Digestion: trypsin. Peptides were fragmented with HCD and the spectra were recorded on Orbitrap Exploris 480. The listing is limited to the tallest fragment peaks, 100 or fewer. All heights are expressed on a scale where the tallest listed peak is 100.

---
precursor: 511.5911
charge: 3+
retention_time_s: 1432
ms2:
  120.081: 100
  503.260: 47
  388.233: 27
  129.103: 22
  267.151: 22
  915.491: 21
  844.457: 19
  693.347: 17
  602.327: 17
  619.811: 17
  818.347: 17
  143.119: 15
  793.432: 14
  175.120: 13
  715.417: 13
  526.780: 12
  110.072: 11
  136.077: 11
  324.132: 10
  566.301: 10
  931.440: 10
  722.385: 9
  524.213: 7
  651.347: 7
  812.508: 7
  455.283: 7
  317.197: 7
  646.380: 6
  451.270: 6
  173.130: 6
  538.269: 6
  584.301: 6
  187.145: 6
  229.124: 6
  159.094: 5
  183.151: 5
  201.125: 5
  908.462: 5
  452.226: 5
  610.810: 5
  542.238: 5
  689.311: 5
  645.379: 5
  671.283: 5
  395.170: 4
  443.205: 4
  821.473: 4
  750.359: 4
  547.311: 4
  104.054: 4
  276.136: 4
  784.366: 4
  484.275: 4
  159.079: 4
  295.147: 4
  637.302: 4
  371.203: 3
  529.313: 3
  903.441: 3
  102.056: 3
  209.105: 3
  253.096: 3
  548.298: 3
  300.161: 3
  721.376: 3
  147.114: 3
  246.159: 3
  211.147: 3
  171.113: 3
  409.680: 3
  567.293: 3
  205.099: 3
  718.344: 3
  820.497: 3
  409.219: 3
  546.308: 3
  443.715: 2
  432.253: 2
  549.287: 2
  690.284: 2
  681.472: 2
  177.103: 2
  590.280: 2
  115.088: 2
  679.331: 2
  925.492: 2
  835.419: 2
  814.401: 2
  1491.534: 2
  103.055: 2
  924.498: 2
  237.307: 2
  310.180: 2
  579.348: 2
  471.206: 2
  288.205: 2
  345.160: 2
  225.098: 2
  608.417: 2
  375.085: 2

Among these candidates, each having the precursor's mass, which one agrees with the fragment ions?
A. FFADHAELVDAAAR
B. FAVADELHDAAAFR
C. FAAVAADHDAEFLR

Option A. Match counts for b and y ions: 19 for A, 2 for B and 3 for C.

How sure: high
Assignments: 102.056 is imm E, 110.072 is imm H, 120.081 is imm F, 175.120 is y1+, 209.105 is int. HA, 225.098 is int. DH-CO, 246.159 is y2+, 253.096 is int. DH, 267.151 is a2+, 295.147 is b2+, 300.161 is y3-NH3+, 317.197 is y3+, 324.132 is int. ADH, 345.160 is b6++, 371.203 is y4-NH3+, 388.233 is y4+, 395.170 is int. ADHA, 409.680 is b7++, 503.260 is y5+, 526.780 is y10++, 584.301 is y11++, 602.327 is y6+, 610.810 is y12-H2O++, 619.811 is y12++, 671.283 is b6-H2O+, 689.311 is b6+, 693.347 is y13++, 715.417 is y7+, 818.347 is b7+, 844.457 is y8+, 903.441 is a8+, 915.491 is y9+, 931.440 is b8+
Probably mixed in: LDAAIESFR (2+, m/z 511.27): 409.219 is y3+, 538.269 is y4+, 651.347 is y5+, 722.385 is y6+